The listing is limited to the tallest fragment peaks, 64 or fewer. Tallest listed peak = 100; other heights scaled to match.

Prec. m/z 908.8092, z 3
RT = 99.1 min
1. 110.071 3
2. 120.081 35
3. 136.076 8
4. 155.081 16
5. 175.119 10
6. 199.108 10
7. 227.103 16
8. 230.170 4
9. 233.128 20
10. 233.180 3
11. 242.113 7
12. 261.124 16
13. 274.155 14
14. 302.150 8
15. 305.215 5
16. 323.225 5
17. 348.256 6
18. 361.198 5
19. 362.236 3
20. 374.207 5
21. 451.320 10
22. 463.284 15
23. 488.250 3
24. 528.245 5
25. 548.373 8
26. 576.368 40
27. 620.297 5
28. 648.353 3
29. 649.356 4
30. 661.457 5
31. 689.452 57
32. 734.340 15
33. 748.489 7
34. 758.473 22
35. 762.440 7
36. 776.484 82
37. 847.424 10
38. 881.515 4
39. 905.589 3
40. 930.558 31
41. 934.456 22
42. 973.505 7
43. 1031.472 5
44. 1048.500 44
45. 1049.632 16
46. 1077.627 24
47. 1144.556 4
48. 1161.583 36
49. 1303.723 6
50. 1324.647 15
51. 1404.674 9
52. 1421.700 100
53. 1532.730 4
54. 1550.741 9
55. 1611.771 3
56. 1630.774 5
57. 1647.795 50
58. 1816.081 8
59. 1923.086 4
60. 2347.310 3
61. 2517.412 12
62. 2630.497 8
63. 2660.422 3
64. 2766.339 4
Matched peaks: Imm-F = 120.081, Imm-Y = 136.076, int(PG) = 155.081, y1 = 175.119, int(PE-28) = 199.108, int(PE) = 227.103, int(PY-28) = 233.128, int(SPG) = 242.113, int(PY) = 261.124, int(PGF) = 302.150, whole tag = 305.215, y2 = 361.198, b1 = 362.236, int(PYL) = 374.207, b2 = 463.284, int(PYLN) = 488.250, int(PGFPE) = 528.245, a3 = 548.373, b3 = 576.368, y4 = 620.297, a4 = 661.457, b4 = 689.452, y5 = 734.340, a5 = 748.489, b5-18 = 758.473, b5 = 776.484, y6 = 847.424, b7 = 930.558, y7 = 934.456, y8-17 = 1031.472, y8 = 1048.500, a8 = 1049.632, b8 = 1077.627, y9-17 = 1144.556, y9 = 1161.583, b10 = 1303.723, y10 = 1324.647, y11-17 = 1404.674, y11 = 1421.700, y12-18 = 1532.730, y12 = 1550.741, y13-17 = 1630.774, y13 = 1647.795
Candidate: (+304.21)-GTILSPGFPEPYLNSLNC(+57.02)VWR
Estimated probability: 0.99
Modifications: a TMTpro tag on the N-terminus and carbamidomethylation on C18 | Chemical formula: C119[13C]7H191N29[15N]2O34S | Explained intensity: 87% | Bonds covered: 18 of 20 | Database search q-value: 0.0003 | Source protein: CUB and Sushi multiple domains 2 (Csmd2, A0ABK0LJ80) | Species: Rattus norvegicus | Measured neutral mass: 2723.406 Da | Order not fixed by the main ion series: P6-G7, C18-V19

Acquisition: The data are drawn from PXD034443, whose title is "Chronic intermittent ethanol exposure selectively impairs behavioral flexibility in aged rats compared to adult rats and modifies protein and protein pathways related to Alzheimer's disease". Sample: Rattus norvegicus. Sample details: material: hippocampus; time: aged (70 weeks old at start); tmt mix: ethanol gavage and water gavage rats; fraction: 15. For digestion, trypsin was used. Which instrument? Q Exactive HF.